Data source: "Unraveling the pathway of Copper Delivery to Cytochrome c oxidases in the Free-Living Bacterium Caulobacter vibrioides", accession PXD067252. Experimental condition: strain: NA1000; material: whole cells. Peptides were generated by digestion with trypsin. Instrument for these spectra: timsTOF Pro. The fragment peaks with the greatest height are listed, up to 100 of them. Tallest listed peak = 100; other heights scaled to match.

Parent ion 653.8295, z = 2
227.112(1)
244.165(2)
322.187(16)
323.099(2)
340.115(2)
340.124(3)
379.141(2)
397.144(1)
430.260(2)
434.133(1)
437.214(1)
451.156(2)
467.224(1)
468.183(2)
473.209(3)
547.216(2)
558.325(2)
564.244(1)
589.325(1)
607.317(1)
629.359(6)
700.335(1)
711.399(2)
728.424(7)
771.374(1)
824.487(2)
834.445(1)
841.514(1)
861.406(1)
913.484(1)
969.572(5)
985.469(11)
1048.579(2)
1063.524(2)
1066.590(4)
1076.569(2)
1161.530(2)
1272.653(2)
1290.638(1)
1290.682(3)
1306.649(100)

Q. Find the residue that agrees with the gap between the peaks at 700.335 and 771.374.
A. Delta = 71.039; match: alanine (A) (residue mass 71.037).

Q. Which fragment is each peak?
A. y2 +FR = 322.187 | y3 +D = 437.214 | y5 +AV = 607.317 | y7 +QV = 834.445 | y9 +ND = 1063.524 | b4 = 473.209 | b6 +QV = 700.335 | b7 +A = 771.374 | b9 +VD = 985.469 | b2-NH3 = 227.112 | parent = 1306.649

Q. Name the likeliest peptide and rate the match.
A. SRNDQVAVDFR
Est. probability: 0.99

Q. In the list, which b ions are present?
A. b4, b6, b7 and b9.